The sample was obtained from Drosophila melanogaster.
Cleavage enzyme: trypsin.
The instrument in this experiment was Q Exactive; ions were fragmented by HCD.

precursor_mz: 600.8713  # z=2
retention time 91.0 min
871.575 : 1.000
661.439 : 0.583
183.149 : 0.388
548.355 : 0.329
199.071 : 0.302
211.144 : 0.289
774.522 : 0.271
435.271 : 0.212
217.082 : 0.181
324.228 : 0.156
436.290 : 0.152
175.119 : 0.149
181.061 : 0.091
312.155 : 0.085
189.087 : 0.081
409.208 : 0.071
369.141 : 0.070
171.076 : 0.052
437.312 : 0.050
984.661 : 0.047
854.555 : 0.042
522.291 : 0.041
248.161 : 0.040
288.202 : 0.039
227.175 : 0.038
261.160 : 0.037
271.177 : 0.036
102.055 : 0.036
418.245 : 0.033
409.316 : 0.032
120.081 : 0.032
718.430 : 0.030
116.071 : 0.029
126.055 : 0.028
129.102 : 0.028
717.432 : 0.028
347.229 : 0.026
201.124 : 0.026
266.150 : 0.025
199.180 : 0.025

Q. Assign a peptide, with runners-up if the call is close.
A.
1) ESLPLLIFLR, high

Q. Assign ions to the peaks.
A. a1 (102.055); immonium F (120.081); y1 (175.119); internal LP-CO (183.149); a2 (189.087); b2-H2O (199.071); internal LL-CO (199.180); internal SL (201.124); internal LP (211.144); b2 (217.082); internal LL (227.175); internal IF (261.160); y2-NH3 (271.177); y2 (288.202); b3-H2O (312.155); internal LPL (324.228); b4-H2O (409.208); y3-NH3 (418.245); y3 (435.271); y7++ (436.290); internal LPLL (437.312); b5-H2O (522.291); y4 (548.355); y5 (661.439); y6 (774.522); y7-NH3 (854.555); y7 (871.575); y8 (984.661)

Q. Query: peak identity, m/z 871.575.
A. The ion y7 accounts for m/z 871.575: the last 7 residues (PLLIFLR), charge 1+.